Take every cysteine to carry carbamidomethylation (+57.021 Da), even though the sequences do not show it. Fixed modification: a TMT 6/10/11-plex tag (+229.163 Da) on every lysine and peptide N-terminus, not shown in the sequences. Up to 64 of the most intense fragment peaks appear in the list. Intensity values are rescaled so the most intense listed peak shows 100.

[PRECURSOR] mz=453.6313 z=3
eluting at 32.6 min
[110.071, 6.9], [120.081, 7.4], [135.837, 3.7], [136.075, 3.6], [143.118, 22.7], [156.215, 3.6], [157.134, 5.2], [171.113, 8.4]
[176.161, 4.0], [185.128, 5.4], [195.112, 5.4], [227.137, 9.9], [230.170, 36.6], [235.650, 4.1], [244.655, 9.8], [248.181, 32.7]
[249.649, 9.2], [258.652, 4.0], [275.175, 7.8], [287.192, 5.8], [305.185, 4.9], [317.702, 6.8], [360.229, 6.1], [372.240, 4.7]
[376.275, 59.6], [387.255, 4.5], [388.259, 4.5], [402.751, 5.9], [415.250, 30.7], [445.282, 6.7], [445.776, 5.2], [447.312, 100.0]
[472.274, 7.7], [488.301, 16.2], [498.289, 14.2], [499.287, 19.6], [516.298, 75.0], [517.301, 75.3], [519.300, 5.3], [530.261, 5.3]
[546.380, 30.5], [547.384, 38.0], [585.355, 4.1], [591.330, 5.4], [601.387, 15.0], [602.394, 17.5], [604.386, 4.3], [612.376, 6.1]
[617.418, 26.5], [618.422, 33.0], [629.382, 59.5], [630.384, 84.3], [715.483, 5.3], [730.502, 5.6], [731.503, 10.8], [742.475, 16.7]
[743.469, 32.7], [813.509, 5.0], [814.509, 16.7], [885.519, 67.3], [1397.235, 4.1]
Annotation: 376.275 y1 +K, 447.312 y2 +A, 546.380 y3 +V, 617.418 y4 +A, 730.502 y5 +L, 287.192 b1 +G, 415.250 b2 +Q, 516.298 b3 +T, 629.382 b4 +L, 813.509 b6 +LA, 498.289 b3-H2O, 387.255 a2, 488.301 a3, 601.387 a4, 230.170 tag ion
Interpretation: GQTLLAVAK [0.99]
Precursor error: +1.6 ppm
Share of listed intensity explained: 42%
Bonds covered: 8 of 8
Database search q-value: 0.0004
Protein match: Leucine-rich alpha-2-glycoprotein (LRG1, P02750)
Residues: 337-345
Taxon: Homo sapiens
Residues whose order the peaks leave open: none

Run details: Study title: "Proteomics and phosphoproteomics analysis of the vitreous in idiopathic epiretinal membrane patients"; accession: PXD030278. Species sampled: Homo sapiens. Experimental condition: material: vitreous humor. The protease used was trypsin. The mass spectrometer used was Orbitrap Exploris 480, with HCD as the fragmentation method.